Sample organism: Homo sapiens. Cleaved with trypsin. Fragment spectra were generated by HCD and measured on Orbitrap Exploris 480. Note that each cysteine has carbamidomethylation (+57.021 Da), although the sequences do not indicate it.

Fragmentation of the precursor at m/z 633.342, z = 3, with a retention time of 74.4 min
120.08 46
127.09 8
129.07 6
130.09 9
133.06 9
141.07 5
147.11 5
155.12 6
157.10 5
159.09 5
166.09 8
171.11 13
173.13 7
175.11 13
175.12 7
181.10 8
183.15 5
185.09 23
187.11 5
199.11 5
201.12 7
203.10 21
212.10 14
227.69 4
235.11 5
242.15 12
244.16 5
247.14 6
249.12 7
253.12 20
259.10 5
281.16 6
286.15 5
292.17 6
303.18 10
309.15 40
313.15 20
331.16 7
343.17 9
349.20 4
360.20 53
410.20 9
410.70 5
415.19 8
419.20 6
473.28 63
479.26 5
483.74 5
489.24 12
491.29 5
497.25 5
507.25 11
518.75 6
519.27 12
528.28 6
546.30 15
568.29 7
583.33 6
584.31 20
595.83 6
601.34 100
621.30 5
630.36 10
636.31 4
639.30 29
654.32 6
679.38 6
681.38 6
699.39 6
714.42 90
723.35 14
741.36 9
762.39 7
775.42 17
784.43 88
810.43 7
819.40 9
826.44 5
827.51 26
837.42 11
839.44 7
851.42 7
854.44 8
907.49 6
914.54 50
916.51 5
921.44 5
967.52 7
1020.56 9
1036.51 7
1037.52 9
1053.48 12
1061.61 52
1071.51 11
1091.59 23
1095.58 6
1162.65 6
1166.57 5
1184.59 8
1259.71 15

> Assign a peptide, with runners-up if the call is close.
TTQPPNPTFSLLQIGQR
Conf.: almost certain

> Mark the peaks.
| m/z | ion |
|---|---|
| 175.12 | y1+ |
| 303.18 | y2+ |
| 360.20 | y3+ |
| 473.28 | y4+ |
| 601.34 | y5+ |
| 714.42 | y6+ |
| 827.51 | y7+ |
| 914.54 | y8+ |
| 1061.61 | y9+ |
| 1162.65 | y10+ |
| 1259.71 | y11+ |
| 630.36 | y11++ |
| 784.43 | y14++ |
| 203.10 | b2+ |
| 331.16 | b3+ |
| 639.30 | b6+ |
| 1071.51 | b10+ |
| 1184.59 | b11+ |
| 286.15 | y2-NH3+ |
| 584.31 | y5-NH3+ |
| 349.20 | y6-NH3++ |
| 775.42 | y14-H2O++ |
| 185.09 | b2-H2O+ |
| 313.15 | b3-H2O+ |
| 410.20 | b4-H2O+ |
| 507.25 | b5-H2O+ |
| 621.30 | b6-H2O+ |
| 819.40 | b8-H2O+ |
| 1166.57 | b11-H2O+ |
| 175.11 | a2+ |
| 171.11 | int IG |
| 173.13 | int SL-CO |
| 181.10 | int PT-H2O |
| 199.11 | int PT |
| 201.12 | int SL |
| 212.10 | int PN |
| 235.11 | int FS |
| 242.15 | int LQ |
| 249.12 | int TF |
| 309.15 | int PPN |
| 654.32 | int PPNPTF |
| 120.08 | immonium F |

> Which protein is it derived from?
Calcium-activated chloride channel regulator 1 (CLCA1, A8K7I4), residues 289 to 305.